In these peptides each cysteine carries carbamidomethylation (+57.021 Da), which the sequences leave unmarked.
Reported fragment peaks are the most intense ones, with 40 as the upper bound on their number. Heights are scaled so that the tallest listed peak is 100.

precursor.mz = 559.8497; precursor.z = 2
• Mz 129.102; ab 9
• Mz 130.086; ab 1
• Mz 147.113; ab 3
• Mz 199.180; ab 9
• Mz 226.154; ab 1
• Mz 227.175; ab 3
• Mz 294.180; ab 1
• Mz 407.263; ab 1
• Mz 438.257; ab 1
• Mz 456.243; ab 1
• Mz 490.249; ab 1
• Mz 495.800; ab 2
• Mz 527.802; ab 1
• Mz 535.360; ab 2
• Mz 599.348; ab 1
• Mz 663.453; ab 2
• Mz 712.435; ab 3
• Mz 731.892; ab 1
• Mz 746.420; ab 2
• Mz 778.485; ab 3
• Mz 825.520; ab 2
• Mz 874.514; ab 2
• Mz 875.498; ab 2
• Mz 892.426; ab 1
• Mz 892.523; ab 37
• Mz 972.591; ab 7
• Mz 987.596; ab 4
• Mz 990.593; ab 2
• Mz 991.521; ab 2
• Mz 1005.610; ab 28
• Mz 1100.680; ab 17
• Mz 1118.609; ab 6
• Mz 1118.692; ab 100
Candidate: ILNDKKLFK (very high)
Calculated mass: 1117.6859 Da
Share of listed intensity explained: 85%
Bond coverage: 8 of 8
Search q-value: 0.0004
Precursor neutral mass: 1117.685 Da
What each peak is: y_1-H2O 129.102, y_1-NH3 130.086, y_1 147.113, a_2 199.180, b_2 227.175, y_2 294.180, y_3 407.263, y_7-NH3++ 438.257, b_4 456.243, y_4 535.360, y_5 663.453, b_6 712.435, y_6 778.485, b_7 825.520, y_7-H2O 874.514, y_7-NH3 875.498, y_7 892.523, b_8 972.591, y_8-H2O 987.596, y_8 1005.610, p 1118.692

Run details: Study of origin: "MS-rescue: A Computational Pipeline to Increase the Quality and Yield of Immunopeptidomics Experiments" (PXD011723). The sample is from Homo sapiens. Immunopeptidomics of the Jurkat T-cell leukemia line, in which HLA class I peptides were isolated after cell lysis with different detergents at concentrations above or below their critical micelle concentration. The data serve to test a computational pipeline that refines peptide-spectrum assignment using the HLA allele binding specificities of the cell line. No enzymatic digestion preceded the measurement of these peptides. Acquisition was done on Orbitrap Fusion Lumos.